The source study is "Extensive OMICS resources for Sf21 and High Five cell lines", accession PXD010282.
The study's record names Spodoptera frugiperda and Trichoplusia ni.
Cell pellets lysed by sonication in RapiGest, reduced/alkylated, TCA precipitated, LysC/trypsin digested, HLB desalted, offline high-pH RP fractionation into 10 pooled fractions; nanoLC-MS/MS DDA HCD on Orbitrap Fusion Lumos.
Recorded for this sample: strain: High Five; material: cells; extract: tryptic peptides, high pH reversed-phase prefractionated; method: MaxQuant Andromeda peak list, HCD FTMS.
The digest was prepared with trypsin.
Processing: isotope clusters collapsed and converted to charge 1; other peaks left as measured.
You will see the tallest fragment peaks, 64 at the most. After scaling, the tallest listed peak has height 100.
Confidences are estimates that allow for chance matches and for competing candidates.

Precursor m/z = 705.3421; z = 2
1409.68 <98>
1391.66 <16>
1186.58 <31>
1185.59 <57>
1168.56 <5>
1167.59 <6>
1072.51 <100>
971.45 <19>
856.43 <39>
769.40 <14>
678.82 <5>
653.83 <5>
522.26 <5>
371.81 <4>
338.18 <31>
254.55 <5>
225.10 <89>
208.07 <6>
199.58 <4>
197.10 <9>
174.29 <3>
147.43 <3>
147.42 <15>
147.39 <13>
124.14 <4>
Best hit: SHLTDSHTNLER (fairly high)
Modified residues: none; Backbone bonds with an ion: 5 of 11; Measured neutral mass: 1408.670 Da
Marked peaks:
197.10: a2
225.10: b2
338.18: b3
769.40: y6
856.43: y7
971.45: y8
1072.51: y9
1167.59: y10-H2O
1168.56: y10-NH3
1185.59: y10
1409.68: parent